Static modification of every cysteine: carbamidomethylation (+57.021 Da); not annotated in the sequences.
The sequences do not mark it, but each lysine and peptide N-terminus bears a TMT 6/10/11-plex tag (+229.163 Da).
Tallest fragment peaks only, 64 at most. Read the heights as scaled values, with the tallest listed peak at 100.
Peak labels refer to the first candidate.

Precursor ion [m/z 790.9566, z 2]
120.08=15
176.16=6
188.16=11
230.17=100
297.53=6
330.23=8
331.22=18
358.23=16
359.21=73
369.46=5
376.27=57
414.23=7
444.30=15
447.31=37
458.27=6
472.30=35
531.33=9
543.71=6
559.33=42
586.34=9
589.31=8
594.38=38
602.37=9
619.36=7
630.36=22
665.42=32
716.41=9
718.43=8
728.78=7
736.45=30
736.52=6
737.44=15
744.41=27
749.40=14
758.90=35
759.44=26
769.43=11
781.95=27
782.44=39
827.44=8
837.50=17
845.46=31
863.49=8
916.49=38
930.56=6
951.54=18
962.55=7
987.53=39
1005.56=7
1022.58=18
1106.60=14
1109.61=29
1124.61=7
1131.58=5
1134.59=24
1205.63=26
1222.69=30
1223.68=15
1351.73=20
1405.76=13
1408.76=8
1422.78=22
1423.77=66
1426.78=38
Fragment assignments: y1 +K at 376.27, y2 +A at 447.31, y3 +F at 594.38, y4 +A at 665.42, y5 +A at 736.45, y6 +T at 837.50, y7 +N at 951.54, y8 +A at 1022.58, y9 +S at 1109.61, y10 +L at 1222.69, b1 +E at 359.21, b2 +L at 472.30, b3 +S at 559.33, b4 +A at 630.36, b5 +N at 744.41, b6 +T at 845.46, b7 +A at 916.49, b8 +A at 987.53, b9 +F at 1134.59, b10 +A at 1205.63, y8-17 at 1005.56, b6-18 at 827.44, a1 at 331.22, a2 at 444.30, a3 at 531.33, a4 at 602.37, a5 at 716.41, a9 at 1106.60, precursor-18^2 at 781.95, precursor-17^2 at 782.44, imm F at 120.08, whole tag at 230.17
Peptide: ELSANTAAFAK
ID confidence: confident
Not ruled out: none
Calculated monoisotopic mass: 1579.8976 Da
Precursor mass error: +0.7 ppm
Share of listed intensity explained: 68%
Cleavages seen: 10 of 10
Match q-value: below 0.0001
From protein: Sorting nexin-2 (SNX2, A0ABI7YB64)
Precursor neutral mass: 1579.899 Da
Order not shown by the fragments: none
Likely interfering peptide: QVEYLVNEK [z=2] - b3 at 586.34, y3 at 619.36, y4 at 718.43, b4 at 749.40

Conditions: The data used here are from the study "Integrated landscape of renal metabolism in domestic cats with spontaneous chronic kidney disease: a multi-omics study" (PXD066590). Biological source: Felis catus. Enzyme used for proteolysis: trypsin. Note that the instrument was Orbitrap Fusion Lumos.